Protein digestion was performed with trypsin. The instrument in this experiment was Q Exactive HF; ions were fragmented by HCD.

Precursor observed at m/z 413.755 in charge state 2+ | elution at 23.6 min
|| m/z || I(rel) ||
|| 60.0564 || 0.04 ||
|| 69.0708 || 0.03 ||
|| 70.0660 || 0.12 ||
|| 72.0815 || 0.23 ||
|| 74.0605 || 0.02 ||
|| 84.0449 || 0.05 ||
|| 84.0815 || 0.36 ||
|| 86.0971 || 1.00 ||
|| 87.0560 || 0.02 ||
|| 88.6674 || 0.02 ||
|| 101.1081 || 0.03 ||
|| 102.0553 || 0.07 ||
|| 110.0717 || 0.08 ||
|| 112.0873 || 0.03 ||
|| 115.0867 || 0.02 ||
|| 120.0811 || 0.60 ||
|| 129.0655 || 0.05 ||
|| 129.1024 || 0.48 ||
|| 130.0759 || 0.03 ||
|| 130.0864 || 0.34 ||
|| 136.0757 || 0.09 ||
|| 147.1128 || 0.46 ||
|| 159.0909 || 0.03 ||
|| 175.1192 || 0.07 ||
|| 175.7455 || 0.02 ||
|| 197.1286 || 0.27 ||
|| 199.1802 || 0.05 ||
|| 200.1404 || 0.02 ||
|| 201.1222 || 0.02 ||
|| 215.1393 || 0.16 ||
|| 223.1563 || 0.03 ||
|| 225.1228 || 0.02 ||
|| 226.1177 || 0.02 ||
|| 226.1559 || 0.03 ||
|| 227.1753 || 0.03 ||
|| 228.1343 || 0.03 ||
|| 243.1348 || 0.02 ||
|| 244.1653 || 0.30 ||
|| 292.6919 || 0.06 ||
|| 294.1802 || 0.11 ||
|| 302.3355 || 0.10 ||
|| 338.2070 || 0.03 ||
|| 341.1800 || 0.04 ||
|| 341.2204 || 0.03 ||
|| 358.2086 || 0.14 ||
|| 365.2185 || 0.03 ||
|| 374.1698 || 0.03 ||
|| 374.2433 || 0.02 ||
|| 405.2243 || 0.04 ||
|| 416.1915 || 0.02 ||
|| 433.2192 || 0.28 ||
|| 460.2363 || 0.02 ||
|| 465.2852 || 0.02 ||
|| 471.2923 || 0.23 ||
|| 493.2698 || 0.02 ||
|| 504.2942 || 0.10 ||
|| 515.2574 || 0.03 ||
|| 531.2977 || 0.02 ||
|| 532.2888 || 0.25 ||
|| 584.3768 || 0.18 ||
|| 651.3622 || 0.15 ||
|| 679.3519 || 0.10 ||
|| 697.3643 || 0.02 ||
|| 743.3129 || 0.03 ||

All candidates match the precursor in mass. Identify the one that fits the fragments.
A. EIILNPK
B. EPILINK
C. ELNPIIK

Option A. The number of matched b and y ions is 7 for A, 3 for B and 4 for C.

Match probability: 99%
Ions assigned: 86.0971 imm. L/I, 129.1024 y1-H2O, 147.1128 y1, 84.0815 imm. K-NH3, 130.0864 y1-NH3, 244.1653 y2, 471.2923 y4, 584.3768 y5, 215.1393 a2, 358.2086 y3, 70.0660 imm. P, 102.0553 a1, 292.6919 y5++, 84.0449 imm. E-H2O, 199.1802 int II-CO, 341.1800 y3-NH3, 226.1559 y2-H2O, 228.1343 int LN, 338.2070 b3-H2O, 101.1081 imm. K, 227.1753 int II, 341.2204 int ILN, 200.1404 int LN-CO, 225.1228 b2-H2O, 243.1348 b2, 87.0560 imm. N